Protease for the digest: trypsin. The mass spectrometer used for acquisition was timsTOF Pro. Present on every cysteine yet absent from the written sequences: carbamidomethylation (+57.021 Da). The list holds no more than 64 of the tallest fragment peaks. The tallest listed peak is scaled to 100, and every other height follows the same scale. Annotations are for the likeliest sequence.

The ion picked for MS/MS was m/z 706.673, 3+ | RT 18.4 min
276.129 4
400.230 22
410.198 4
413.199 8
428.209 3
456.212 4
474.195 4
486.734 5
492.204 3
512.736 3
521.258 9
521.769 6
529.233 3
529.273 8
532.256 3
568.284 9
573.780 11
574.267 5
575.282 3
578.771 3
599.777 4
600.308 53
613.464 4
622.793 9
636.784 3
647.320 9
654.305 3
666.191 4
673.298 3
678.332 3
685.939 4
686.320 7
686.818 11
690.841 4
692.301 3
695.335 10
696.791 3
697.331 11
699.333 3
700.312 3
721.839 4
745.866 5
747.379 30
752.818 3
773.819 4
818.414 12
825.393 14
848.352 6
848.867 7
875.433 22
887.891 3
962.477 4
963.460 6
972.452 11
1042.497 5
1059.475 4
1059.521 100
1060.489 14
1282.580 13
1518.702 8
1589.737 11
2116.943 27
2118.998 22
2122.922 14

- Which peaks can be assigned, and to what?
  {"y4": 400.23, "y5 +E": 529.27, "y6 +A": 600.31, "y7 +F": 747.38, "y8 +A": 818.41, "y9 +G": 875.43, "y10 +S": 962.48, "y11 +P": 1059.52, "y12^2+ +S": 573.78, "y13^2+ +F": 647.32, "b5": 568.28, "b6 +E": 697.33, "b7 +Q": 825.39, "b7^2+": 413.20, "b8 +F": 972.45, "b8^2+": 486.73, "b10^2+ +SP": 578.77, "b13^2+ +SGA": 686.32, "b14 +F": 1518.70, "b15 +A": 1589.74, "y11-17": 1042.50, "y11-18^2+": 521.26, "b12-18": 1282.58, "internal EQFS": 492.20, "b13^2+ 13C": 686.82}

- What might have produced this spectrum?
  MHSVIEQFSPSGAFAEPAGR
Match probability: 0.99
Also possible: none close

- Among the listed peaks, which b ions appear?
  b5, b6, b7, b8, b10, b13, b14 and b15.

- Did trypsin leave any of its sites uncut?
  None were missed.

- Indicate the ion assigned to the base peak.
  The annotation at m/z 1059.521 is y11, which stands for the last 11 residues (PSGAFAEPAGR), charge 1+.

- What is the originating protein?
  Phospho-N-acetylmuramoyl-pentapeptide-transferase (mraY, B2UPL5), residues 1 to 20.